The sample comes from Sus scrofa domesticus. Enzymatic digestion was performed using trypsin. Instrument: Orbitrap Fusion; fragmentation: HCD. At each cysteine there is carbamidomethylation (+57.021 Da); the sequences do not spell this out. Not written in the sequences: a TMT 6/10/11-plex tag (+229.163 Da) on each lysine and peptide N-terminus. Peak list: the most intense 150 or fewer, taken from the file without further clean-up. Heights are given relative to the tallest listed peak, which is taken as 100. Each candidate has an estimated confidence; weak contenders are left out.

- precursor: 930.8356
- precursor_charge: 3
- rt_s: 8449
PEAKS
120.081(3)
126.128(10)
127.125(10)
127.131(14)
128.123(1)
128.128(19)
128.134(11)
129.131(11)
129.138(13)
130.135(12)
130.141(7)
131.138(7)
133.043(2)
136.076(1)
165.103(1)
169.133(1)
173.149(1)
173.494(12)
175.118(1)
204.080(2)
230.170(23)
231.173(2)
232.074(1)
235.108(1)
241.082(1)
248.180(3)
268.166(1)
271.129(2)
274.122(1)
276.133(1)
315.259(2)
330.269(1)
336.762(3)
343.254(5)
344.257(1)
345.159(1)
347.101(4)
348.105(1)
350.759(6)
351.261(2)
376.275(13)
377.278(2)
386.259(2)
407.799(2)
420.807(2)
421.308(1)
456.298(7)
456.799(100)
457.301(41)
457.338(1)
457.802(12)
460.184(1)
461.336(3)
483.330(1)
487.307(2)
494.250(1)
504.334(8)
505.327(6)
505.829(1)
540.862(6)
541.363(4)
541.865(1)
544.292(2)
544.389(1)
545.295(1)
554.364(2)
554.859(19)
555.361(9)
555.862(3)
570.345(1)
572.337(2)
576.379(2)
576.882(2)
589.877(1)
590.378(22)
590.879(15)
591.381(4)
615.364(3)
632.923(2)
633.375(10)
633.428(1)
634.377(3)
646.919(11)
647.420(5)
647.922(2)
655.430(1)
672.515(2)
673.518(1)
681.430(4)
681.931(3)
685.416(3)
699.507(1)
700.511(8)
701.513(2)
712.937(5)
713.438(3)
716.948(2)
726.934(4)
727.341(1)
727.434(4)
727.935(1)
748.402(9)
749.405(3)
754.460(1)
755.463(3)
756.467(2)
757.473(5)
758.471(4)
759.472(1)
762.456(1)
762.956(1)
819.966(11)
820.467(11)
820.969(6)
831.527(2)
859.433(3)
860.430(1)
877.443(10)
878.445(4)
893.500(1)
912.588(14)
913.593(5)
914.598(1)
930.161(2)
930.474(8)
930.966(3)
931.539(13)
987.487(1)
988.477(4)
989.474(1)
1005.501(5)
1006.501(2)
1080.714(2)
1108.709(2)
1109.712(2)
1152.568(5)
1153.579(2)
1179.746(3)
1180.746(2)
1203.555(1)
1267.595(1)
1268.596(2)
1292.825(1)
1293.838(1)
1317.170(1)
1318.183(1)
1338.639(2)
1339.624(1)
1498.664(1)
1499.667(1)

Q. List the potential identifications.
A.
1) LKPDPVALCADFQEDEQK (0.99)

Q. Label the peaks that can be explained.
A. b4^2+ = 456.80 | b4^2+ iso1 = 457.30 | cleaved tag = 230.17 | b7^2+ = 590.38 | b6^2+ = 554.86 | reporter ion = 128.13 | b7^2+ iso1 = 590.88 | reporter ion = 127.13 | b4 = 912.59 | y1 = 376.28 | reporter ion = 129.14 | reporter ion = 130.14 | b4^2+ iso2 = 457.80 | reporter ion = 129.13 | b8^2+ = 646.92 | b11^2+ iso1 = 820.47 | reporter ion = 128.13 | b11^2+ = 819.97 | y5 = 877.44 | reporter ion = 127.13 | y3 = 633.38 | reporter ion = 126.13 | b6^2+ iso1 = 555.36 | y4 = 748.40 | b2 = 700.51 | y2 = 504.33 | reporter ion = 131.14 | reporter ion = 130.14 | b5^2+ = 505.33 | b2^2+ = 350.76 | b11^2+ iso2 = 820.97 | b4 iso1 = 913.59 | b8^2+ iso1 = 647.42 | y6 = 1005.50 | b1 = 343.25 | y7 = 1152.57 | int(CAD) = 347.10 | b9^2+ = 726.93 | y6-NH3 = 988.48 | b7^2+ iso2 = 591.38 | y5 iso1 = 878.45 | b9^2+ iso1 = 727.43 | y4 iso1 = 749.41 | immonium F = 120.08 | b7 = 1179.75 | y3 iso1 = 634.38 | b6^2+ iso2 = 555.86 | y3-H2O = 615.36 | y5-H2O = 859.43 | immonium C(cam) = 133.04 | y7 iso1 = 1153.58 | a1 = 315.26 | y1 iso1 = 377.28 | a2 = 672.52 | b2 iso1 = 701.51 | b7 iso1 = 1180.75 | y2-NH3 = 487.31 | cleaved tag iso1 = 231.17 | a6 = 1080.71 | b2^2+ iso1 = 351.26 | y8 iso1 = 1268.60 | b6 = 1108.71 | y6 iso1 = 1006.50 | int(CA-CO) = 204.08 | b6 iso1 = 1109.71 | b8^2+ iso2 = 647.92 | y9 = 1338.64 | y6-NH3 iso1 = 989.47 | b8 iso1 = 1293.84 | int(PVA) = 268.17 | int(FQ) = 276.13 | b1 iso1 = 344.26 | y8 = 1267.60 | y6-H2O = 987.49 | b5^2+ iso1 = 505.83 | int(KPD) = 570.35 | b10^2+ = 762.46 | b10^2+ iso1 = 762.96 | int(ALC) = 345.16 | y10 = 1498.66 | y6-H2O^2+ = 494.25 | y5-H2O iso1 = 860.43 | int(CAD) iso1 = 348.11 | b12^2+ = 893.50 | int(LC) = 274.12 | b4 iso2 = 914.60 | int(LCAD) = 460.18 | b8 = 1292.83 | y10 iso1 = 1499.67 | int(CA) = 232.07 | b9^2+ iso2 = 727.94 | a2 iso1 = 673.52 | reporter ion = 128.12